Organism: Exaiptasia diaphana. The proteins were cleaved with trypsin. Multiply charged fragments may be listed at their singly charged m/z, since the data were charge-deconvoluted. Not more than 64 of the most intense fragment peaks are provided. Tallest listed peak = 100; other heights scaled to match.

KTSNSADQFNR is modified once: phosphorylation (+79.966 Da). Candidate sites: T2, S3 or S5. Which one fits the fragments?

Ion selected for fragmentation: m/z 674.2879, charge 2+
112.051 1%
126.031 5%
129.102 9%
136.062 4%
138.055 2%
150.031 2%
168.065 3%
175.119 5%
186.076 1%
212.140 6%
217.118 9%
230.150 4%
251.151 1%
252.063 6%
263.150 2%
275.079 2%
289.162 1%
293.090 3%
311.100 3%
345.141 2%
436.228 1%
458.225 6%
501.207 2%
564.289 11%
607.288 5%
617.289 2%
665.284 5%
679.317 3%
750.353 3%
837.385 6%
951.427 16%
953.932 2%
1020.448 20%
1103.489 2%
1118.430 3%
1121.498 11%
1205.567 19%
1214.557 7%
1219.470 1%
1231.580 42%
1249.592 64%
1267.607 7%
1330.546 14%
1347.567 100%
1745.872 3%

Checked against b_2+ at 230.150 and y_9+ at 1118.430: S3 fits, no fit for T2. Judged by y_7+ at 837.385 and y_8+ at 951.427, the fit is to S3 and not to S5. The modified residue is S3: KTS(ph)NSADQFNR.

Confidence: 99%
Peak assignments:
* 175.119 = y_1+
* 289.162 = y_2+
* 436.228 = y_3+
* 564.289 = y_4+
* 679.317 = y_5+
* 750.353 = y_6+
* 837.385 = y_7+
* 951.427 = y_8+
* 1118.430 = y_9+
* 1219.470 = y_10+
* 230.150 = b_2+
* 1020.448 = y_9-H3PO4+
* 1121.498 = y_10-H3PO4+
* 212.140 = b_2-H2O+
* 665.284 = precursor-H2O++
* 1347.567 = precursor+